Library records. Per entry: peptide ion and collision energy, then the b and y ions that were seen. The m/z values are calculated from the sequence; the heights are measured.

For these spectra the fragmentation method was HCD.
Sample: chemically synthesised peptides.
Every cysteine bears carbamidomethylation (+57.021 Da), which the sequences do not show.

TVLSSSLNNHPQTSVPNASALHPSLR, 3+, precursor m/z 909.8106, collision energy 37
175.1190 15 y1
201.1234 100 b2
288.2030 3 y2
305.1770 4 y5²⁺
314.2074 9 b3
375.2350 3 y3
401.2395 2 b4
472.2878 70 y4
581.8200 10 y11²⁺
609.3467 28 y5
722.4308 12 y6
793.4679 15 y7
837.9497 5 y16²⁺
880.4999 21 y8
916.4734 2 b9
951.5370 12 y9
963.5007 2 y18²⁺
1020.5221 2 y19²⁺
1053.5323 6 b10
1065.5800 12 y10
1120.5802 2 y21²⁺
1162.6327 85 y11
1164.0962 3 y22²⁺
1207.6122 6 y23²⁺
1261.7012 7 y12
1264.1542 8 y24²⁺
1278.6437 2 b12
1348.7332 9 y13
1449.7809 8 y14
1466.7234 2 b14
1565.7919 2 b15
1577.8395 2 y15
1674.8922 34 y16

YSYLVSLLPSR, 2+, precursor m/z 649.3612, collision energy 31
175.1190 3 y1
251.1026 15 b2
359.2037 30 y3
414.1660 26 b3
472.2878 24 y4
527.2500 11 b4
585.3719 18 y5
672.4039 100 y6
771.4723 80 y7
884.5564 35 y8
1047.6198 14 y9
1134.6517 8 y10

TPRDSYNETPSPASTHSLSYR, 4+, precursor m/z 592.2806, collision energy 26
373.5245 3 y10³⁺
417.6907 7 b7²⁺
425.2143 1 y3
434.8861 24 y12³⁺
468.5686 4 y13³⁺
475.7382 2 y8²⁺
482.2120 18 b8²⁺
511.2567 2 y9²⁺
532.7358 13 b9²⁺
538.2984 1 y4
557.2678 2 b5
559.7831 57 y10²⁺
603.2991 16 y11²⁺
625.3304 5 y5
651.8255 100 y12²⁺
702.3493 14 y13²⁺
720.3311 9 b6
762.3893 3 y6
766.8706 2 y14²⁺
834.3741 8 b7
863.4370 2 y7
950.4690 3 y8
963.4166 11 b8
1064.4644 7 b9
1118.5588 3 y10